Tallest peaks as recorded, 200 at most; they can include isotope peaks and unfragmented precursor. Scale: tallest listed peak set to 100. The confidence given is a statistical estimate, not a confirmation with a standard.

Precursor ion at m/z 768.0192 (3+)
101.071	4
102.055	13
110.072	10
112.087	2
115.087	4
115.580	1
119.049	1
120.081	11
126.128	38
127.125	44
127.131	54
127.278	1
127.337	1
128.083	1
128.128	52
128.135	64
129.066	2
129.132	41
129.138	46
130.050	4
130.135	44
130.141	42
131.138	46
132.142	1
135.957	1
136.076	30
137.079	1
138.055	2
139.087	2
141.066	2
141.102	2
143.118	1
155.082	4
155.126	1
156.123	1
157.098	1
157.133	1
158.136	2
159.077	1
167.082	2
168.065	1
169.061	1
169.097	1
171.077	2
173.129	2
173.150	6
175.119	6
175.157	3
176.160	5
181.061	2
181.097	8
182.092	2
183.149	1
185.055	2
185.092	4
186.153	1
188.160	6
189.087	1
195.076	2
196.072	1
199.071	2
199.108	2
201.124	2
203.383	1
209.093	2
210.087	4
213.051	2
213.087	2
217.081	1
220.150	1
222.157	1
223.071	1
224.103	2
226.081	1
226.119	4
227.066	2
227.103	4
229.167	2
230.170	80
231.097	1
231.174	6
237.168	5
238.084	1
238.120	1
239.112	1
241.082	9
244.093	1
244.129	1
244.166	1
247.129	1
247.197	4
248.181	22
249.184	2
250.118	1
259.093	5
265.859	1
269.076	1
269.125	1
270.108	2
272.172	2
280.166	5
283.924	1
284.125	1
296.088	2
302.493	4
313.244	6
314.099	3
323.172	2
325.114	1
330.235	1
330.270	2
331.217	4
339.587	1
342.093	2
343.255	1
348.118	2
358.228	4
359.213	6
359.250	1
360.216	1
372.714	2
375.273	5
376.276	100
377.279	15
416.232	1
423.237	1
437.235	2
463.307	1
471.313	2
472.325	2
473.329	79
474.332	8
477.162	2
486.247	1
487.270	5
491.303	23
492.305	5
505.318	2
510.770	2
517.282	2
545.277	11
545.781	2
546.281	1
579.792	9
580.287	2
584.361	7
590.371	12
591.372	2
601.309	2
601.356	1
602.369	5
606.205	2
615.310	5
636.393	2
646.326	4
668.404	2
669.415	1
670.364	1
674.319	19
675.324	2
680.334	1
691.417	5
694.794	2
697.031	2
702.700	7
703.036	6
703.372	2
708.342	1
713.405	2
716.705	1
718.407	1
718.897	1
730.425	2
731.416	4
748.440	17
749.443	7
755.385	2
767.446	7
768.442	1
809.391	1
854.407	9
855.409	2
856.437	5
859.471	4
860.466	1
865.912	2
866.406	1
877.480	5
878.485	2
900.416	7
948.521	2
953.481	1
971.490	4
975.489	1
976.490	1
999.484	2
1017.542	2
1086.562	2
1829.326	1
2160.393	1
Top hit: (+229.16)-QERETFS(+79.97)S(+79.97)AEGTVDK(+229.16) - 0.98
Mods: a TMT 6/10/11-plex tag on the N-terminus, phosphorylation on S7, phosphorylation on S8 and a TMT 6/10/11-plex tag on K15 | Chemical formula: C85[13C]8H152N22[15N]2O39P2 | Monoisotopic mass: 2301.0333 Da | Share of listed intensity explained: 62% | Backbone bonds with an ion: 11 of 14 | Source protein: Transcriptional regulator ATRX (ATRX, P46100) | Protein positions: 883-897 | Precursor neutral mass: 2301.036 Da | Stretches of unproven order: R3-T5
Ions assigned: 376.276 y1, 230.170 whole tag, 128.135 reporter, 127.131 reporter, 128.128 reporter, 131.138 reporter, 129.138 reporter, 130.135 reporter, 127.125 reporter, 130.141 reporter, 129.132 reporter, 126.128 reporter, 491.303 y2, 748.440 y5, 377.279 y1 13C, 102.055 immonium E, 590.371 y3, 120.081 immonium F, 545.277 b7-98^2, 749.443 y5 13C, 231.174 whole tag 13C, 856.437 b5-17, 877.480 y6, 487.270 b2, 691.417 y4, 492.305 y2 13C, 358.228 b1, 101.071 immonium Q, 731.416 y5-17, 859.471 y6-18, 948.521 y7, 510.770 b6^2, 545.781 b7-98^2 13C, 437.235 b5^2, 1017.542 y8-98, 591.372 y3 13C, 755.385 b4-17, 112.087 immonium R-17, 730.425 y5-18, 878.485 y6 13C, 132.142 reporter 13C, 546.281 b7-98^2 13C2, 860.466 y6-18 13C, 330.235 a1, 359.250 y1-17

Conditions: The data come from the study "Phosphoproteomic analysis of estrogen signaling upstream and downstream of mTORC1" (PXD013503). The sample comes from Homo sapiens. Instrument | Q Exactive.